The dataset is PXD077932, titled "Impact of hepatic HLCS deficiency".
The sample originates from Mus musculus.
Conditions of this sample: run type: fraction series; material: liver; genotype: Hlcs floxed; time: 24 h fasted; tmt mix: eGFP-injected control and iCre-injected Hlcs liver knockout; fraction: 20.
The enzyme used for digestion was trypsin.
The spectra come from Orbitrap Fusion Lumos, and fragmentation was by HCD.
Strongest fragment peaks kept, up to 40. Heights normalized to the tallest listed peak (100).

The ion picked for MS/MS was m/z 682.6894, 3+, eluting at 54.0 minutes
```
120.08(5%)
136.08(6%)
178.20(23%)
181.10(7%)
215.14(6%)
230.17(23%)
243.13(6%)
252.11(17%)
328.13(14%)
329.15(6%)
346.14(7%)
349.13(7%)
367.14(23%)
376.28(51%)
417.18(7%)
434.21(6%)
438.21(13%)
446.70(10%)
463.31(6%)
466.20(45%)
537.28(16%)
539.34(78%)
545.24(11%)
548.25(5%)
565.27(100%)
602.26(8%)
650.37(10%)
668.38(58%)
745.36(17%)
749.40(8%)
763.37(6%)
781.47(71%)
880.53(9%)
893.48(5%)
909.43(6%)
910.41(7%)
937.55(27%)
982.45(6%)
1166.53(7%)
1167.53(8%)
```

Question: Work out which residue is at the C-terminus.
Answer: Lysine (K).

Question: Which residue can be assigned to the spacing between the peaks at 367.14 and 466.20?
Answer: A gap of 99.06 fits valine (V), residue mass 99.07.

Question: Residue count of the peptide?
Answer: The peptide has 16 residues.

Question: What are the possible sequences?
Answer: HNDVVPTM[+15.9949]AQGVLEYK[+229.1629]
Conf.: high, 98%

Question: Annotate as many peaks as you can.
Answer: Imm-Y = 136.08 | int LE-CO = 215.14 | cleaved tag = 230.17 | int LE = 243.13 | b2+ = 252.11 | int PTM[+15.9949]-H2O = 328.13 | int NDV = 329.15 | int PTM[+15.9949] = 346.14 | b3-H2O+ = 349.13 | b3+ = 367.14 | y1+ = 376.28 | int PTM[+15.9949]A = 417.18 | a4+ = 438.21 | b8-H2O++ = 446.70 | b4+ = 466.20 | a5+ = 537.28 | y2+ = 539.34 | int PTM[+15.9949]AQ = 545.24 | b5-NH3+ = 548.25 | b5+ = 565.27 | int PTM[+15.9949]AQG = 602.26 | y3-H2O+ = 650.37 | y3+ = 668.38 | b7-H2O+ = 745.36 | b7+ = 763.37 | y4+ = 781.47 | y5+ = 880.53 | b8+ = 910.41 | y6+ = 937.55 | b11+ = 1166.53 | b11+ isotope = 1167.53

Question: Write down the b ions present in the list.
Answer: b2, b3, b4, b5, b7, b8 and b11.

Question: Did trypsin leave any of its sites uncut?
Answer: No, none.

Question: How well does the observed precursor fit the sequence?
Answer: The computed m/z is 682.6891; the error is therefore +0.4 ppm.